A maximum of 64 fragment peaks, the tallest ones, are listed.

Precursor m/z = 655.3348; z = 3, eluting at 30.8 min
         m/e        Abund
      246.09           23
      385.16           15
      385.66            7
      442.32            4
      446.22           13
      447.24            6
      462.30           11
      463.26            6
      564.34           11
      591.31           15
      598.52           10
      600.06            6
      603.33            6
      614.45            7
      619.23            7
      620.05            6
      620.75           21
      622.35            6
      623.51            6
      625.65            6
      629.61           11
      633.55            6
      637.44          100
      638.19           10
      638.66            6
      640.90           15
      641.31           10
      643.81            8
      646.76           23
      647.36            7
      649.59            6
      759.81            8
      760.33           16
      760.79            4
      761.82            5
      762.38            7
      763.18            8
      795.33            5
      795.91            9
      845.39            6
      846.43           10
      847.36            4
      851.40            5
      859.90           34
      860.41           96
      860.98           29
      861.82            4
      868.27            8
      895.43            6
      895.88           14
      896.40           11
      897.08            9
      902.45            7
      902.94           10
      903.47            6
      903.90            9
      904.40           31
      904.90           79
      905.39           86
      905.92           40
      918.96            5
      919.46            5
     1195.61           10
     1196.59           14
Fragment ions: 246.09 (y2 +AR), 446.22 (y4 +AE), 763.18 (y7 +TSE), 1195.61 (y11), 598.52 (y11++), 761.82 (y15++), 442.32 (b1 +[TMTpro]-H), 385.16 (b5++), 760.33 (b12++), 795.33 (b13++ +A), 860.41 (b14++ +E), 895.88 (b15++ +A), 649.59 (precursor-H2O+++)
Top hit: [TMTpro]-HGGGRPTAYTSEAEAR, probability 90%
Formula: C76[13C]7H131N25[15N]2O28; Precursor mass error: -0.3 ppm; Intensity explained: 23%; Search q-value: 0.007; Source protein: Lipase (Secreted protein) (KY5_0236, A0A291Q182); Location: 100-115; Neutral mass: 1962.983 Da; Order taken from the database: G2-R5, P6-Y9, T10-E12

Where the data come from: Sampled organism(s): Streptomyces formicae. The sample: material: whole-cell biomass; medium: SFM agar; time: 5 days growth. Digestion was done with trypsin. Instrument = Orbitrap Eclipse; fragmentation = CID. Expect fragment mass errors of up to 0.5 m/z.